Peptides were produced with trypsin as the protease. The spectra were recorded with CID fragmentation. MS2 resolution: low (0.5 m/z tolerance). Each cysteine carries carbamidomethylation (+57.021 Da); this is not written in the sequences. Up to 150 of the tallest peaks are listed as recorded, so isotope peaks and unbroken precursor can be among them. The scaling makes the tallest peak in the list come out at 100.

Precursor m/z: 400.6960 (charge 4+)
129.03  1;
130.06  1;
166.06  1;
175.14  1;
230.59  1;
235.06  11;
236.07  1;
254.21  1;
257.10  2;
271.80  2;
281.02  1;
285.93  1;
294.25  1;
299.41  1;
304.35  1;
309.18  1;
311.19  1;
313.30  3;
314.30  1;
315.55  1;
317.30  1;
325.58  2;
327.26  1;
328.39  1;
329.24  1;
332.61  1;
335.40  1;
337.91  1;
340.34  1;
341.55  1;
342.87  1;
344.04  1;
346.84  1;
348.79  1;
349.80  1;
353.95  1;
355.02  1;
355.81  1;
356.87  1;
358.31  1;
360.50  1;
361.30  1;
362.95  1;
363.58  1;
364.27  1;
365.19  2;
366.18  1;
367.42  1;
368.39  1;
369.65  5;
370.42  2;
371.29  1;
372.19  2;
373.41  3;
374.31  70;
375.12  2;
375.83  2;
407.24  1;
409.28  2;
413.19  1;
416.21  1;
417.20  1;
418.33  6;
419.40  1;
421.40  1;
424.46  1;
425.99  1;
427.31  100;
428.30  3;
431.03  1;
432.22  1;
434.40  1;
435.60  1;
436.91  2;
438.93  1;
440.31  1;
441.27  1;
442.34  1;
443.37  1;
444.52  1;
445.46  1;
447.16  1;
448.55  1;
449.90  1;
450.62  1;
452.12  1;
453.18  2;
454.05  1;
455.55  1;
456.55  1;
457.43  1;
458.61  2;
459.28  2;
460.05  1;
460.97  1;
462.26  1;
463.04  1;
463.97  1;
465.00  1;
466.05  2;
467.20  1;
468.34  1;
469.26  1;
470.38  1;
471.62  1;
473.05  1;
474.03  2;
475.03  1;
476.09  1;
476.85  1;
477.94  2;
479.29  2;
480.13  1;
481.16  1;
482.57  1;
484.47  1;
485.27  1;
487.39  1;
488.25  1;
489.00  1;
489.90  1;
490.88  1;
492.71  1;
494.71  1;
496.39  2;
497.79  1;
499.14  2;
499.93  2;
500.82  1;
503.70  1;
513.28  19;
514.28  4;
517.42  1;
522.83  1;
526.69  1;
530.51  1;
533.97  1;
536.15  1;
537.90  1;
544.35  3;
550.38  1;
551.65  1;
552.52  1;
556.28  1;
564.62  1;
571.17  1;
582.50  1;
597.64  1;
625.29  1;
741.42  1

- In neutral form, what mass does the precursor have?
  1598.755 Da. Working: subtract the proton mass 1.00728 from the m/z, then multiply by 4.

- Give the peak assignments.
  513.28 y5 | 257.10 y5²⁺ | 374.31 y7²⁺ | 409.28 b3 | 313.30 b5²⁺ | 369.65 b6²⁺ | 427.31 b7²⁺ | 365.19 y7-H2O²⁺ | 418.33 b7-H2O²⁺ | 514.28 y5 M+1

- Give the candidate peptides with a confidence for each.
  DRHSELDPHPSGPR
How sure: 0.99
Other contenders: none

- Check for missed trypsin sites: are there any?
  Missed cleavages: 1; C-terminal to R2.

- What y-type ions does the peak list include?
  y5 and y7.